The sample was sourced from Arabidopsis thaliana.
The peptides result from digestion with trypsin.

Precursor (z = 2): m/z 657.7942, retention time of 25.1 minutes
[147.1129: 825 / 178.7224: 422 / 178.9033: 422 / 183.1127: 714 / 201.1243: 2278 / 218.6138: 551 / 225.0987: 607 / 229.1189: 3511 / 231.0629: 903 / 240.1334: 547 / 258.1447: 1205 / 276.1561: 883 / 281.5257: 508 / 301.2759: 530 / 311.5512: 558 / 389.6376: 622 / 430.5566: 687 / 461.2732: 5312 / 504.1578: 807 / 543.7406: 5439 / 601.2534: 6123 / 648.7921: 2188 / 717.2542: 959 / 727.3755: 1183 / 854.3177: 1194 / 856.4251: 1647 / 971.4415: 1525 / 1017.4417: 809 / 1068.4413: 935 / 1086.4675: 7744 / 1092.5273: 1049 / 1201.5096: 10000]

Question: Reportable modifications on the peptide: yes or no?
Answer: Modifications to report: none.

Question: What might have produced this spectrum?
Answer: IDDDEEHGKEK
Conf.: confident

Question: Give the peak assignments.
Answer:
y1 147.1129
y2 276.1561
y4 461.2732
y6 727.3755
y7 856.4251
y8 971.4415
y9 1086.4675
y9^2+ 543.7406
y10 1201.5096
y10^2+ 601.2534
b2 229.1189
b6 717.2542
b7 854.3177
y2-18 258.1447
a2 201.1243
parent-18^2+ 648.7921
DD internal 231.0629

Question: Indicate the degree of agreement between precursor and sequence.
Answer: Error +0.2 ppm vs. calculated m/z 657.7940.

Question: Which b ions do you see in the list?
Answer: b2, b6 and b7.